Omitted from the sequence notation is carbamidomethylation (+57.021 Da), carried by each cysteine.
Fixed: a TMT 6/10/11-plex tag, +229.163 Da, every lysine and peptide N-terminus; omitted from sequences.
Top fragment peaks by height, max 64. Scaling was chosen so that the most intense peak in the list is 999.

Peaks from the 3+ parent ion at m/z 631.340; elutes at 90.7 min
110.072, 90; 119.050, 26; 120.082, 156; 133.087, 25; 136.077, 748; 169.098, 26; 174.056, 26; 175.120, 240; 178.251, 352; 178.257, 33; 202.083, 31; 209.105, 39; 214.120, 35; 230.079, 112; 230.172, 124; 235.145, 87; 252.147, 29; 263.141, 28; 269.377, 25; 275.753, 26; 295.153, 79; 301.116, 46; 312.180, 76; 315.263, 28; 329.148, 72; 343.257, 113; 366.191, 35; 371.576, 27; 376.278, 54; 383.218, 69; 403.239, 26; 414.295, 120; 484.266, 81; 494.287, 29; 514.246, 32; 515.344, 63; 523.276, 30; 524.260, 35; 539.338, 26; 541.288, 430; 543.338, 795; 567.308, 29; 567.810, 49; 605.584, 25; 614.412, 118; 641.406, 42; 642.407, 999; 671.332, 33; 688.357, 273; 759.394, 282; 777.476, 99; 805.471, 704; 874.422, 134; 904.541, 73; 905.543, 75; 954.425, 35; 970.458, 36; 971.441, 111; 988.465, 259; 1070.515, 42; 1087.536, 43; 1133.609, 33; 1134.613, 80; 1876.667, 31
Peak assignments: immonium H 110.07, immonium F 120.08, immonium Y 136.08, y1 175.12, internal ND-CO 202.08, internal AH 209.11, internal VN 214.12, internal ND 230.08, tag ion 230.17, internal VY-CO 235.15, internal VY 263.14, y2-NH3 295.15, internal NDA 301.12, y2 312.18, a1 315.26, internal VND 329.15, b1 343.26, y3-NH3 366.19, y3 383.22, b2 414.30, y4 484.27, a3 515.34, y5-H2O 523.28, y5-NH3 524.26, y5 541.29, b3 543.34, a4 614.41, b4 642.41, y6-NH3 671.33, y6 688.36, y7 759.39, a5 777.48, b5 805.47, y8 874.42, b6 904.54, b6 13C 905.54, y9-H2O 970.46, y9-NH3 971.44, y9 988.47, y10-NH3 1070.52, y10 1087.54, b8 1133.61
ID: LAEVYVNDAFGTAHR (99%)
Modifications: only the fixed ones | Calculated mass: 1890.9791 Da | Share of listed intensity explained: 87% | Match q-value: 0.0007 | From protein: Phosphoglycerate kinase (pgk, B8FXW2) | Species: Desulfitobacterium hafniense | Neutral mass: 1890.998 Da | Order not fixed by the main ion series: none

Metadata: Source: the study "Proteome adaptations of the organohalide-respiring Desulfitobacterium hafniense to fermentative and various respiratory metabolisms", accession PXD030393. Biological source: Desulfitobacterium hafniense DCB-2. Experimental condition: strain: DCB-2; material: cells; extract: OFF-Gel peptide fraction; fraction: 03. Proteolysis was carried out with trypsin. Fragment spectra were generated by HCD and measured on Orbitrap Fusion Lumos.